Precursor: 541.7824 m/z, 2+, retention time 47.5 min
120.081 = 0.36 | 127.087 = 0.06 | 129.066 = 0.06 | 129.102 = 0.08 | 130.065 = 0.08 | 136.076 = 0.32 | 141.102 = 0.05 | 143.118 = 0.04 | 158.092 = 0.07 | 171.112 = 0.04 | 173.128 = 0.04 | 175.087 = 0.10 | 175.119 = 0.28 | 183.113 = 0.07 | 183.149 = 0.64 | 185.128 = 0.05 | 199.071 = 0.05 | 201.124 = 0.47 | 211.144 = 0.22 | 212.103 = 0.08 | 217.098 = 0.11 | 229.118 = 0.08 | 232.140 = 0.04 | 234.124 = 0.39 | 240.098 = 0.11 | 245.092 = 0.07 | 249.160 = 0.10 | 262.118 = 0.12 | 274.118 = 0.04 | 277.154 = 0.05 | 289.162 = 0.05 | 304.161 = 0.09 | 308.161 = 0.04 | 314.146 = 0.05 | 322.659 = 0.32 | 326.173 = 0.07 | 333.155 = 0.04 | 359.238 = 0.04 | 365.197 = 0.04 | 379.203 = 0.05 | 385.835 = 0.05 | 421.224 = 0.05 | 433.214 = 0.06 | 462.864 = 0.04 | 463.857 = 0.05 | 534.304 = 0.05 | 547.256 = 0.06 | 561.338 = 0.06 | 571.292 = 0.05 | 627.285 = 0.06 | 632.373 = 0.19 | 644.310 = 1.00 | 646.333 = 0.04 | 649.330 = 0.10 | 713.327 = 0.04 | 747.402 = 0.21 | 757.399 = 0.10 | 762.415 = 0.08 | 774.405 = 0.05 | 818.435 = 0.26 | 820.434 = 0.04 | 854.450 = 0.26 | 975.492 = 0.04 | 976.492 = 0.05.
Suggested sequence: DLPLPNNSGR
Reliability: 99%
PTMs: none; Theoretical neutral mass: 1081.5516 Da; Precursor mass error: -1.3 ppm; Bond coverage: 7 of 9; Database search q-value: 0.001; Observed mass: 1081.550 Da
Marked peaks:
158.092,y1-NH3
175.119,y1
201.124,a2
229.118,b2
232.140,y2
308.161,b3-H2O
314.146,y6-NH3++
322.659,y6++
326.173,b3
379.203,y7++
433.214,y4
547.256,y5
627.285,y6-NH3
644.310,y6
757.399,y7
854.450,y8
Probably mixed in: NFADATTLAR, 2+, precursor 540.28. Ions: b2 262.118, b3 333.155, y3 359.238, y5 561.338, y6 632.373, y7 747.402, y8 818.435

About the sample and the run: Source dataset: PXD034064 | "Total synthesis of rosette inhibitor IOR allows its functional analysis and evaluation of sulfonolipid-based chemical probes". Proteins were proteolysed with trypsin.